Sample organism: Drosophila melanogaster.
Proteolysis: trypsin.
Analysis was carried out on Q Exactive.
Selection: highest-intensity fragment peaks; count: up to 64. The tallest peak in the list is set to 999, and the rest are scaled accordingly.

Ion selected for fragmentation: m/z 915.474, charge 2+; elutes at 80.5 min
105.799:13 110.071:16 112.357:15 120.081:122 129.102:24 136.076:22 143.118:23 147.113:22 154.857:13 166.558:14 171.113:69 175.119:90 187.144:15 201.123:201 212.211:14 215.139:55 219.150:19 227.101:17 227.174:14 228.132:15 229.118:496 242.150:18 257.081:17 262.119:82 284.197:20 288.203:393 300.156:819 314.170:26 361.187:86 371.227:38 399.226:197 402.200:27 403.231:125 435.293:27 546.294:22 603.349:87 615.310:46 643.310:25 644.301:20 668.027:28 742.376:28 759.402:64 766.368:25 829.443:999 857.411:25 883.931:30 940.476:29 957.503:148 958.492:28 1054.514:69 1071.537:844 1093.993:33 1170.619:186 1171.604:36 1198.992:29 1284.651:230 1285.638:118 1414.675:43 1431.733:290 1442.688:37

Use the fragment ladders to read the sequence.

With a charge of 2+, the precursor at m/z 915.474 amounts to 1828.933 Da as a neutral molecule.

y ions, from the C-terminus, starting at water plus a proton (19.018):
y1 175.119: +156.101 = R
y2 288.203: +113.084 = L/I
y3 403.231: +115.028 = D
y5 603.349: +200.118 = tentatively L/I + S, or T + V, order unknown
y7 829.443: +226.094 = tentatively E + P, order unknown
y8 957.503: +128.060 = Q
y9 1071.537: +114.034 = N
y10 1170.619: +99.082 = V
y11 1284.651: +114.032 = N
y12 1431.733: +147.082 = F
Remainder from the last y ion to MH+: 398.21 = a gap, left open

The b series goes from the N-terminus, and its starting value is a proton (1.007):
b2 229.118: +228.111 = tentatively D + L/I, or E + V, or M + P, order unknown
b3 300.156: +71.038 = A
b4 399.226: +99.070 = V
b5 546.294: +147.068 = F
b7 759.402: +213.108 = tentatively G + R, or N + V, order unknown

So far the sequence reads [228.111 Da]AVFNVNQ[226.094 Da][200.118 Da]DLR, with masses in place of the unread parts. Any L could be I.

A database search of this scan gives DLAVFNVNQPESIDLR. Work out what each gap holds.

228.111 = DL (calculated 228.111)
226.094 = PE (calculated 226.095)
200.118 = SI (calculated 200.116)
Total: 1828.932 Da calculated, 1828.933 Da from the precursor.

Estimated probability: 0.99
Assignments: 175.119 -> y1; 288.203 -> y2; 403.231 -> y3; 603.349 -> y5; 829.443 -> y7; 957.503 -> y8; 1071.537 -> y9; 1170.619 -> y10; 1284.651 -> y11; 1431.733 -> y12; 229.118 -> b2; 300.156 -> b3; 399.226 -> b4; 546.294 -> b5; 759.402 -> b7; 940.476 -> y8-NH3; 1054.514 -> y9-NH3; 643.310 -> b6-NH3; 742.376 -> b7-NH3; 201.123 -> a2; 371.227 -> a4; 143.118 -> AV-CO internal; 171.113 -> AV internal; 227.101 -> PE internal; 262.119 -> FN internal; 284.197 -> LAV internal; 361.187 -> VFN internal; 120.081 -> imm. F